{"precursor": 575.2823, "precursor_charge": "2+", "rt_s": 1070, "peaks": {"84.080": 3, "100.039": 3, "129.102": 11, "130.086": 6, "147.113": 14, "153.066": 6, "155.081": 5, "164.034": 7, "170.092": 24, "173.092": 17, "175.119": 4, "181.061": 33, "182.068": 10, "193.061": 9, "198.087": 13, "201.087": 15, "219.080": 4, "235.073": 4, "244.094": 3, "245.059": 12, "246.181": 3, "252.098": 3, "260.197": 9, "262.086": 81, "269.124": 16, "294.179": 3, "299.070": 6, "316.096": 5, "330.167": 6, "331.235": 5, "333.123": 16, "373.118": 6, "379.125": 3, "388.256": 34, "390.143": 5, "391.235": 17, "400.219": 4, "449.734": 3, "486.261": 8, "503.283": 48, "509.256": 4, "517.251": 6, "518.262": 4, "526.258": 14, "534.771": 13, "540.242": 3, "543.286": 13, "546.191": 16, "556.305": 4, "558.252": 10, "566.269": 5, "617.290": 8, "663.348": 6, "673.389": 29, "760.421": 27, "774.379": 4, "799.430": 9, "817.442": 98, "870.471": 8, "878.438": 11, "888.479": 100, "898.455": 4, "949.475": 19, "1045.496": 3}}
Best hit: NM[+15.9949]AGSVAN[+0.9840]GALK
Confidence: 99%
Competing matches: none in contention
PTMs: oxidation on M2 and deamidation on N8
Chemical formula: C46H80N14O18S
Calculated monoisotopic mass: 1148.5496 Da
Intensity explained: 66%
Backbone bonds with an ion: 10 of 11
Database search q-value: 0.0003
Observed mass: 1148.550 Da
Order taken from the database: V6-A7
Fragment ions:
888.479 → y10
817.442 → y9
262.086 → b2
503.283 → y5
388.256 → y4
673.389 → y7
760.421 → y8
269.124 → b3-CH4SO
333.123 → b3
147.113 → y1
543.286 → prec-CH4SO²⁺
198.087 → b2-CH4SO
245.059 → b2-NH3
129.102 → y1-H2O
260.197 → y2
799.430 → y9-H2O
486.261 → y5-NH3
870.471 → y10-H2O
130.086 → y1-NH3
373.118 → b4-NH3
390.143 → b4
316.096 → b3-NH3
331.235 → y3
219.080 → int M[+15.9949]A
518.262 → y11²⁺
509.256 → y11-H2O²⁺
400.219 → y9-H2O²⁺
84.080 → imm K-NH3
244.094 → int AN[+0.9840]G

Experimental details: Taxonomy: Lathyrus oleraceus. Conditions of this sample: material: chloroplast membrane fraction; extract: sucrose gradient membrane fraction, in-gel tryptic digest. Proteins were digested with trypsin. Instrument | Orbitrap Eclipse.